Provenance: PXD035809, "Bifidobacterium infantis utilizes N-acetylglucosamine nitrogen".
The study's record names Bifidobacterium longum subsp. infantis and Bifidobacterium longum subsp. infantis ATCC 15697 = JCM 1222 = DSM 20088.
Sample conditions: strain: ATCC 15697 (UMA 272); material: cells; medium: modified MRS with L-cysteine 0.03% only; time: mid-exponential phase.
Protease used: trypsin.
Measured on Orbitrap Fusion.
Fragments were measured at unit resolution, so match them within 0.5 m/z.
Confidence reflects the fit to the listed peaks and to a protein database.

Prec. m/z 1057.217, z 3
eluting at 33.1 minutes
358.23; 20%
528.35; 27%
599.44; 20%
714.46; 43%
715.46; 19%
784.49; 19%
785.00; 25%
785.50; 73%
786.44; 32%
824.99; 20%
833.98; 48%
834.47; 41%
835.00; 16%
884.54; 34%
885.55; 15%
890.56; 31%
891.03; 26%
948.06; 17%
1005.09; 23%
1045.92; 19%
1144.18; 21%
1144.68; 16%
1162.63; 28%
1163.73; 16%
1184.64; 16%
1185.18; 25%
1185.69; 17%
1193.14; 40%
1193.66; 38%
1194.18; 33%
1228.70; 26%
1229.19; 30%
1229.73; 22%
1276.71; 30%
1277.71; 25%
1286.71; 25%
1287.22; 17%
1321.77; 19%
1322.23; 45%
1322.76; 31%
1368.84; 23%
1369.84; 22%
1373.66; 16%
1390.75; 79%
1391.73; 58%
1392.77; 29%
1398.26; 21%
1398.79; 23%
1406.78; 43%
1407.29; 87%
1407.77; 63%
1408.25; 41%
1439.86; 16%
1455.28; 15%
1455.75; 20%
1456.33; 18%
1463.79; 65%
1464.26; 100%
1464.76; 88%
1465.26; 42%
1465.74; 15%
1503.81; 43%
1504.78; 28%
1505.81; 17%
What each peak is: y3 (358.23), y5 (528.35), y6 (599.44), y7 (714.46), y7 iso1 (715.46), b16(2+) (784.49), y8 (785.50), y8 iso1 (786.44), b17-H2O(2+) (824.99), b17(2+) (833.98), y9 (884.54), y9 iso1 (885.55), b18(2+) (890.56), y11-H2O (1144.68), y11 (1162.63), y11 iso1 (1163.73), b23(2+) (1193.14), b24(2+) (1228.70), y12 (1276.71), y12 iso1 (1277.71), b26(2+) (1321.77), b13 (1368.84), b13 iso1 (1369.84), y13-NH3 (1373.66), y13 (1390.75), y13 iso1 (1391.73), b28(2+) (1406.78), b14 (1439.86), b29(2+) (1463.79), y14 (1503.81), y14 iso1 (1504.78)
Peptide: AEQVATTLKDPTIAAGVINNDYVADAGLNPK - fairly confident, 90%
Formula: C138H225N37O48
Theoretical neutral mass: 3168.6303 Da
Explained intensity: 48%
Bond coverage: 14 of 30
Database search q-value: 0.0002
Source protein: NLPA lipoprotein (Blon_1721, B7GSW7)
Protein positions: 196-226
Organism: Bifidobacterium longum
Measured neutral mass: 3168.629 Da
Residues whose order the peaks leave open: A1-I13, A15-G16, D21-Y22, G27-L28, P30-K31